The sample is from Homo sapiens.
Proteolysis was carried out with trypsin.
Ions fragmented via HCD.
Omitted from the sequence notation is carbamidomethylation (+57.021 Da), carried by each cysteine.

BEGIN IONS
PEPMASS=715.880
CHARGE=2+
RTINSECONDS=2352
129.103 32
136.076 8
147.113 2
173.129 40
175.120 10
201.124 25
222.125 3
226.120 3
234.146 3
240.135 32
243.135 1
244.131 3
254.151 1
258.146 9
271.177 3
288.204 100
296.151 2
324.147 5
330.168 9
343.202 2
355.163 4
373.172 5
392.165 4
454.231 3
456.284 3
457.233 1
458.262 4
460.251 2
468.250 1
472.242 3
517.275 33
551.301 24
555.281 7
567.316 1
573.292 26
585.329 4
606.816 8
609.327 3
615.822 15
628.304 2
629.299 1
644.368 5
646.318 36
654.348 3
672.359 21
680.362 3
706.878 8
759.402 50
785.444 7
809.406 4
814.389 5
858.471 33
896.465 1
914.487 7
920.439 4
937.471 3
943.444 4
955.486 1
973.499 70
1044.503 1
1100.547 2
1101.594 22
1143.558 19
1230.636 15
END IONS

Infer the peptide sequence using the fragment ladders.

Precursor m/z 715.880 at 2+ works out to 1429.745 Da neutral mass.

Start at 19.018 (water plus a proton) and follow the y series from the C-terminus:
y1 175.120: +156.102 = R
y2 288.204: +113.084 = L/I
y4 460.251: +172.047 = perhaps D + G (order unknown)
y5 517.275: +57.024 = G
y6 646.318: +129.043 = E
y7 759.402: +113.084 = L/I
y8 858.471: +99.069 = V
y9 973.499: +115.028 = D
y10 1101.594: +128.095 = K
y11 1230.636: +129.042 = E
Subtract the last y ion from the whole peptide (MH+): 200.12 = perhaps L/I + S, or T + V (order unknown)

Stepping through the b ions from the N-terminus, beginning from a proton (1.007):
b2 201.124: +200.117 = perhaps L/I + S, or T + V (order unknown)
b3 330.168: +129.044 = E
b4 458.262: +128.094 = K
b5 573.292: +115.030 = D
b6 672.359: +99.067 = V
b7 785.444: +113.085 = L/I
b8 914.487: +129.043 = E
b ion 1143.558: +229.071 = perhaps D + N (order unknown)
Mass difference, last b ion to MH+ minus H2O: 269.18 = perhaps L/I + R (order unknown)

Reading, N- to C-terminus: {200.117}EKDVLEG{172.047}LR (unresolved stretches are given as masses). L stands for leucine or isoleucine, which have the same mass.

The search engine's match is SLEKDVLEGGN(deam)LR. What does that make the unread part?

The gap of 200.117 is SL, calculated 200.116.
The gap of 172.047 is GN(deam), calculated 172.048.
Its calculated mass is 1429.741 Da, and the precursor gives 1429.745.

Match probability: 0.99
Fragment assignments: a2 at 173.13, y1 at 175.12, b2 at 201.12, internal EK-H2O at 240.14, internal LE at 243.14, internal KD at 244.13, internal EK at 258.15, y2-NH3 at 271.18, y2 at 288.20, b3 at 330.17, internal KDV at 343.20, internal EKD-H2O at 355.16, internal EKD at 373.17, internal KDVL at 456.28, internal DVLE at 457.23, b4 at 458.26, y4 at 460.25, internal EKDV at 472.24, y5 at 517.28, y10²⁺ at 551.30, b5-H2O at 555.28, b5 at 573.29, y11-H2O²⁺ at 606.82, y11²⁺ at 615.82, y6-H2O at 628.30, a6 at 644.37, y6 at 646.32, b6-H2O at 654.35, b6 at 672.36, p-H2O²⁺ at 706.88, y7 at 759.40, b7 at 785.44, y8 at 858.47, b8 at 914.49, y9-H2O at 955.49, y9 at 973.50, y10 at 1101.59, b11 at 1143.56, y11 at 1230.64